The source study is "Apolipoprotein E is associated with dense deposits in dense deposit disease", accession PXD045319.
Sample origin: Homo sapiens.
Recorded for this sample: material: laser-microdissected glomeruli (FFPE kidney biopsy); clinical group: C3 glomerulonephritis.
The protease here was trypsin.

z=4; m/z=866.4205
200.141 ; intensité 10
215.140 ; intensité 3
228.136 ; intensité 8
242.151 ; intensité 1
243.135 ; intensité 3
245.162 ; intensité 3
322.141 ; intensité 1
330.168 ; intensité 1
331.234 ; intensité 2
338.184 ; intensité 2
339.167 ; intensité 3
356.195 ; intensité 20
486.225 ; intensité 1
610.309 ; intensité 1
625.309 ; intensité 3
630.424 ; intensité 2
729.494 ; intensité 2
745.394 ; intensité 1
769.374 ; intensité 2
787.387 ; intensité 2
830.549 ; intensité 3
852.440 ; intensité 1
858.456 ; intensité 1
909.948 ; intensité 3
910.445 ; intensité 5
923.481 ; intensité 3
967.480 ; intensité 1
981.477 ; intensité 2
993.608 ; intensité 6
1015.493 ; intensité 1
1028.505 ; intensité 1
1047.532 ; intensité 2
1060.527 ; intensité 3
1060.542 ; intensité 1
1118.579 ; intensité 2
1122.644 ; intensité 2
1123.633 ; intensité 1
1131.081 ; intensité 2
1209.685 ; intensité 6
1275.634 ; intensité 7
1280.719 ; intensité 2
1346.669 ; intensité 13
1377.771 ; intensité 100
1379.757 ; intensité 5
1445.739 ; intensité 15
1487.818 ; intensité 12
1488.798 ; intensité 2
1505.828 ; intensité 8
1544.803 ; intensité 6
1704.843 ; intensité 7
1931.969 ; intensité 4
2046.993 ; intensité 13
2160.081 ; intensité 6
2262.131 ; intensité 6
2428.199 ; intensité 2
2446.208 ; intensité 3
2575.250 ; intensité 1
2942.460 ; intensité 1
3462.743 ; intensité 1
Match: IESSSPSVTEGQTLDLNC[Carbamidomethyl]VVAGSAHAQVTWYR
Confidence: 99%
Also possible: none found
Modifications: carbamidomethylation on C18
Monoisotopic mass: 3461.6521 Da
Explained intensity: 32%
Bonds covered: 19 of 31
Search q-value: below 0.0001
Protein: Basement membrane-specific heparan sulfate proteoglycan core protein (HSPG2, P98160)
Location: 2055-2086
Observed mass: 3461.653 Da
Order not shown by the fragments: I1-E2, S4-V8, G11-T13, G22-A24, Q27-V28, T29-W30, Y31-R32
Fragment assignments:
215.140: a2+
243.135: b2+
330.168: b3+
338.184: y2+
486.225: b5-H2O+
625.309: y4+
769.374: b8-H2O+
787.387: b8+
852.440: y6+
909.948: y16++
910.445: y16++ isotope
923.481: y7+
1015.493: y18-NH3++
1060.542: y8+
1275.634: y11+
1346.669: y12+
1445.739: y13+
1544.803: y14+
1704.843: y15+
1931.969: y17+
2046.993: y18+
2160.081: y19+
2428.199: y22-H2O+
2446.208: y22+
2575.250: y23+
Apparently also in the isolation window: NLQPASEYTVSLVAIK/2 at m/z 866.98, with b2+ 228.136, y3+ 331.234, b3+ 356.195, y6+ 630.424, y7+ 729.494, y9+ 993.608, y10+ 1122.644, y11+ 1209.685, y12+ 1280.719, y13+ 1377.771, y14+ 1505.828